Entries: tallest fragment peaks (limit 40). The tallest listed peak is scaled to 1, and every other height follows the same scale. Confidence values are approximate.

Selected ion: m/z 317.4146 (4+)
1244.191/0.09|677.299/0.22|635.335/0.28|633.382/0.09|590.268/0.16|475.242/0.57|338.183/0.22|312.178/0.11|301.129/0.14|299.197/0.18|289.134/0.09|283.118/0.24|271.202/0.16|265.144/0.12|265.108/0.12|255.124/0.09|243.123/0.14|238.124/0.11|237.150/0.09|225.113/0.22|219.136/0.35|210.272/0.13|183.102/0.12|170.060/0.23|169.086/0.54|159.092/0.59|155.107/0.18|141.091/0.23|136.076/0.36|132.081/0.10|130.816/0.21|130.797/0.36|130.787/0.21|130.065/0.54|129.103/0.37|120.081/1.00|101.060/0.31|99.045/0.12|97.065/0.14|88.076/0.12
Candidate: KKWFSDHRY
How sure: 99%
Formula: C60H83N17O14; Theoretical neutral mass: 1265.6305 Da; Mass error: -1.0 ppm; Explained intensity: 37%; Bond coverage: 5 of 8; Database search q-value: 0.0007; Stretches of unproven order: W3-F4, R8-Y9
Identified fragments: 120.08 is imm F; 129.10 is b2++; 136.08 is imm Y; 159.09 is imm W; 238.12 is y3++; 338.18 is y2+; 475.24 is y3+; 590.27 is y4+; 677.30 is y5+

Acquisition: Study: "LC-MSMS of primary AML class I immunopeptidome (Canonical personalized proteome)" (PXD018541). The sample derives from Homo sapiens. Conditions of this sample: material: leukemic blasts; clinical group: acute myeloid leukemia; extract: MHC class I peptides. Measurement was carried out with no protease digestion. Note that the instrument was Q Exactive HF.